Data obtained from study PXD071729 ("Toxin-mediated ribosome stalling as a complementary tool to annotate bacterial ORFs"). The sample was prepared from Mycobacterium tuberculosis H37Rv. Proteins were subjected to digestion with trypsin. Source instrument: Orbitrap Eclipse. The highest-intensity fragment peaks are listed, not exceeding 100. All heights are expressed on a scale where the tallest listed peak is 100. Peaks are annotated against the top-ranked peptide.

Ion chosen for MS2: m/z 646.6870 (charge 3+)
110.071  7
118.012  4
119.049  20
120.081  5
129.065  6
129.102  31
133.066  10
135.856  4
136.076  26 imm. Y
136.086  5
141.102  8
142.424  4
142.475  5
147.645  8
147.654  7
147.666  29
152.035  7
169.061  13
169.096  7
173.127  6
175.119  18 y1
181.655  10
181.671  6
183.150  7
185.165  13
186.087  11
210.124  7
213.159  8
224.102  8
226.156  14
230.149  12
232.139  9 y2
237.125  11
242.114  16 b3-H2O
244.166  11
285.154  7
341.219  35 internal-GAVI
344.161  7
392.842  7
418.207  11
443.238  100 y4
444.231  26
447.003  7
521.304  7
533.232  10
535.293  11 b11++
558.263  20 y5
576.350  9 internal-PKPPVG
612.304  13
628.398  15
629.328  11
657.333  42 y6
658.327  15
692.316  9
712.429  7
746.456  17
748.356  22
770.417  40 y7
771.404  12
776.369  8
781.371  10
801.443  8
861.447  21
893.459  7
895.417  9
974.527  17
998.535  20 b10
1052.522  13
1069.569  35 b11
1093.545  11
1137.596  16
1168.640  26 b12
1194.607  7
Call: GTTYPKPPVGAVIVDPNGR
Reliability: probable, 90%
Precursor mass error: +1.1 ppm; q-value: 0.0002; Protein: Riboflavin biosynthesis protein RibD (ribD, P9WPH1); Taxon: Mycobacterium tuberculosis; Residues the ladder does not order: G1-G10, P16-N17
Probably mixed in: GQVVTKPGTTTPHTEFEGQVYILSKDEGGR (5+, m/z 647.13): b2 186.087, b3 285.154, y4 418.207, y5 533.232, y7 748.356, y8 861.447, y9 974.527, y10 1137.596